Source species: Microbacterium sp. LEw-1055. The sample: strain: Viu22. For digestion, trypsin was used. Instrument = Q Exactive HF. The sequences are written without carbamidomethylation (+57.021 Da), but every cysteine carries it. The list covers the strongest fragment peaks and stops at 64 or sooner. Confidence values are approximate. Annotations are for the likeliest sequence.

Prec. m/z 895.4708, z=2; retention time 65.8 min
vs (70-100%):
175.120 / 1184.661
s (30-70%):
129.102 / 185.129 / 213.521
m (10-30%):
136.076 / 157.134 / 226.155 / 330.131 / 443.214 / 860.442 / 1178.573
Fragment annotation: 1184.661 -> y11; 175.120 -> y1; 185.129 -> b2; 226.155 -> PK internal; 860.442 -> y8; 157.134 -> a2; 330.131 -> AEE internal; 443.214 -> b4; 136.076 -> imm. Y
Peptide candidates:
#1 LAEEYPKVEVAASLDR - 0.90
PTMs: none; Monoisotopic mass: 1788.9258 Da; Error: +0.7 ppm; Intensity explained: 73%; Bond coverage: 5 of 15; Neutral mass: 1788.927 Da